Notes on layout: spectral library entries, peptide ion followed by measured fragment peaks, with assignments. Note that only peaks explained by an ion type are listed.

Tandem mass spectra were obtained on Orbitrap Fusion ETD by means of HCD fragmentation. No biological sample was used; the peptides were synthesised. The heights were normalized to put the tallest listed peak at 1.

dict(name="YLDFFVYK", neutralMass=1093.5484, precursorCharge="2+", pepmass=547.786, msms={
    120.080: (0.096, "Imm-F"),
    129.102: (0.157, "y1-H2O"),
    130.087: (0.030, "y1-NH3"),
    136.076: (1.000, "Imm-Y"),
    147.113: (0.101, "y1"),
    249.160: (0.792, "a2"),
    263.102: (0.028, "internal DF"),
    277.155: (0.166, "b2"),
    310.176: (0.221, "y2"),
    392.182: (0.041, "b3"),
    409.244: (0.054, "y3"),
    410.169: (0.175, "internal DFF"),
    509.243: (0.125, "internal DFFV"),
    556.307: (0.055, "y4"),
    703.385: (0.173, "y5"),
    818.408: (0.751, "y6"),
    931.488: (0.295, "y7")
})
Est. probability: 90%

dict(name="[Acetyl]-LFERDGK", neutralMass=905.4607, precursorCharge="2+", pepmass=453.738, msms={
    102.055: (0.083, "Imm-E"),
    120.081: (0.916, "Imm-F"),
    128.107: (0.638, "a1"),
    129.102: (0.312, "y1-H2O"),
    130.086: (0.142, "y1-NH3"),
    147.113: (0.300, "y1"),
    156.102: (0.179, "b1"),
    204.134: (0.516, "y2"),
    376.190: (0.651, "y6 2+"),
    475.261: (0.142, "y4"),
    548.244: (0.120, "internal FERD"),
    586.293: (0.106, "y5-H2O"),
    604.303: (0.390, "y5"),
    703.340: (0.554, "b5"),
    733.362: (0.122, "y6-H2O"),
    734.351: (0.107, "y6-NH3"),
    751.372: (1.000, "y6"),
    760.361: (0.093, "b6")
})
Est. probability: 85%

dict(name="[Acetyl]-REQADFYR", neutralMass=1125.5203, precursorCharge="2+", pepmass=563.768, msms={
    120.081: (0.146, "Imm-F"),
    136.076: (0.234, "Imm-Y"),
    158.092: (0.097, "y1-NH3"),
    175.119: (0.478, "y1"),
    199.119: (0.115, "b1"),
    311.135: (0.092, "b2-NH3"),
    321.155: (0.144, "y2-NH3"),
    328.161: (0.048, "b2"),
    338.181: (0.043, "y2"),
    485.250: (0.713, "y3"),
    554.766: (0.224, "p-H2O 2+"),
    555.258: (0.168, "p-NH3 2+"),
    600.280: (0.147, "y4"),
    642.283: (1.000, "b5"),
    671.315: (0.154, "y5"),
    789.354: (0.346, "b6"),
    799.376: (0.098, "y6"),
    924.415: (0.140, "a7"),
    928.415: (0.188, "y7"),
    952.422: (0.179, "b7")
})
Est. probability: 85%